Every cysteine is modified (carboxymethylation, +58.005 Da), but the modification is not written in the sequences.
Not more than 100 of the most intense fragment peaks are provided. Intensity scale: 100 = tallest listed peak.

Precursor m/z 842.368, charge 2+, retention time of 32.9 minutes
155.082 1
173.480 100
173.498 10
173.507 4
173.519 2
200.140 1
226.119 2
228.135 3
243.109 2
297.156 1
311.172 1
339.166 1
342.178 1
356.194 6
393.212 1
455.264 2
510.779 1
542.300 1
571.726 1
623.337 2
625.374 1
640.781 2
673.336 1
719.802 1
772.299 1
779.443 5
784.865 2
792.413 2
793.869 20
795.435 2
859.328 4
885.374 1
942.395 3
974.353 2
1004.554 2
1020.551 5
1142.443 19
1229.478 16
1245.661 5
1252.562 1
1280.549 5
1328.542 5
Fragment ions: y6 (772.299) | y7 +S (859.328) | y8 +D (974.353) | y10 +PA (1142.443) | y10(2+) (571.726) | y11 +S (1229.478) | y12 +V (1328.542) | b2 +LN (228.135) | b3 +Q (356.194) | b4 +V (455.264) | b5 +S (542.300) | y13-18(2+) (719.802) | b3-17 (339.166) | a2 (200.140) | NQV internal (342.178)
Possible identities:
  LNQVSPADSGEYSCR	99%
Modified residues: only the fixed ones | Elemental formula: C68H106N20O28S | Calculated monoisotopic mass: 1682.7206 Da | Intensity explained: 26% | Backbone bonds with an ion: 7 of 14 | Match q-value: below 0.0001 | Residues the ladder does not order: L1-N2, P6-A7, G10-R15

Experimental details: Organism(s): Sus scrofa. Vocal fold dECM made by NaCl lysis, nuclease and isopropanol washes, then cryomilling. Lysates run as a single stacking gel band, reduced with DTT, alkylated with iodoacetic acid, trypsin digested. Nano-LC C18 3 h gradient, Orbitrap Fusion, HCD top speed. Sample conditions: material: vocal fold; treatment: decellularized. The proteins had been digested by trypsin. Recorded on Orbitrap Fusion.